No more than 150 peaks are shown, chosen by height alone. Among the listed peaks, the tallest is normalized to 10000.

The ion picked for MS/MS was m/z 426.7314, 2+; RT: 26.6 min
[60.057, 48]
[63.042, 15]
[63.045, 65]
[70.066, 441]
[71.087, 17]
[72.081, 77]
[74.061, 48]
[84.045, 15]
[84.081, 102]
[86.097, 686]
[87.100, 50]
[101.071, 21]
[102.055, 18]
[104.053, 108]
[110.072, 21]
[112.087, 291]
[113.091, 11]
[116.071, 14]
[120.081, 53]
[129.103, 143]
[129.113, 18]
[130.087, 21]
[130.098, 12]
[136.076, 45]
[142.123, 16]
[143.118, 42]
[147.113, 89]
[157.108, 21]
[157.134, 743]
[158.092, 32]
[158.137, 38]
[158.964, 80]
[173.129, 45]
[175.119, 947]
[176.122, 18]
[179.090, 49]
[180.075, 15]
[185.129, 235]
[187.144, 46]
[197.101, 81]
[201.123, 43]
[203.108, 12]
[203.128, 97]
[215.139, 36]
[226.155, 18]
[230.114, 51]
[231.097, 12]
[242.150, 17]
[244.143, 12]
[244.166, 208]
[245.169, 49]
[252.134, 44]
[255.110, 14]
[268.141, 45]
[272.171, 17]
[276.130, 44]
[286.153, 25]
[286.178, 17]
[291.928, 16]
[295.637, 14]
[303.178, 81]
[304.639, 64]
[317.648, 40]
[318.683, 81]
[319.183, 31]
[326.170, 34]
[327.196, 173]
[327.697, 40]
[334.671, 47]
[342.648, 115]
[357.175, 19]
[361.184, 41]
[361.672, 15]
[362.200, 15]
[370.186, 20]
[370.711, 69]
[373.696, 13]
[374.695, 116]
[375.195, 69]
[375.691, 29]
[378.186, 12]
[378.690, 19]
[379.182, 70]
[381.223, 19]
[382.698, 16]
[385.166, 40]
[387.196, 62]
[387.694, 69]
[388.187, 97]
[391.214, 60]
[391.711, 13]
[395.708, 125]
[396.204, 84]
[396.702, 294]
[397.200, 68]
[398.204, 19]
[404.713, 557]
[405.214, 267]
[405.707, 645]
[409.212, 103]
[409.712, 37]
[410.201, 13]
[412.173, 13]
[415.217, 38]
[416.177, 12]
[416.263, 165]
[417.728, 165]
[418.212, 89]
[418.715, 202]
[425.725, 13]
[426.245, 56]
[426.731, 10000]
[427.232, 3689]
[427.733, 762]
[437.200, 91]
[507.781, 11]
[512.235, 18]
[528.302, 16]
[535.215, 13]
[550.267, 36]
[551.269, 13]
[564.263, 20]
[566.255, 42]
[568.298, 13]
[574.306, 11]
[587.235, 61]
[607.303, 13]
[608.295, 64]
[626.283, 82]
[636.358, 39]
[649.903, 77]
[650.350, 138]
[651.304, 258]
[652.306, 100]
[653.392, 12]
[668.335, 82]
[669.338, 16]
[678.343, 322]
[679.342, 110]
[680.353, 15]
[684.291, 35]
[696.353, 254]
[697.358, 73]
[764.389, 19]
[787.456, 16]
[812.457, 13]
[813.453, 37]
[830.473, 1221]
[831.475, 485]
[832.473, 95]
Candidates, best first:
1. ALTELQR plus a sodium ion in place of a proton (+21.982 Da), site not determined (prob. 90%)
Assignments:
175.119	y1
303.178	y2
416.263	y3
668.335	y5
334.671	y5(2+)
391.214	y6(2+)
185.129	b2
286.178	b3
437.200	b4
678.343	b6
157.108	y1-H2O
158.092	y1-NH3
286.153	y2-NH3
651.304	y5-NH3
764.389	y6-NH3
382.698	y6-NH3(2+)
157.134	a2
650.350	a6
417.728	precursor-H2O(2+)
426.731	precursor(2+)
74.061	immonium T
84.045	immonium Q-NH3
86.097	immonium L/I
101.071	immonium Q
112.087	immonium R-NH3
129.113	immonium R
87.100	immonium L/I isotope
113.091	immonium R-NH3 isotope
158.137	a2 isotope
176.122	y1 isotope
427.232	precursor(2+) isotope
427.733	precursor(2+) 2nd isotope
652.306	y5-NH3 isotope
669.338	y5 isotope
679.342	b6 isotope

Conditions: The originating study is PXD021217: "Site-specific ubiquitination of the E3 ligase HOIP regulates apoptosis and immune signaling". The origin of the sample is Homo sapiens. Sample conditions: strain: HEK293T; material: cells; extract: GST-linear TUBE pulldown, in-gel tryptic digest. Digest: trypsin. The instrument was Q Exactive, and the fragmentation method was HCD.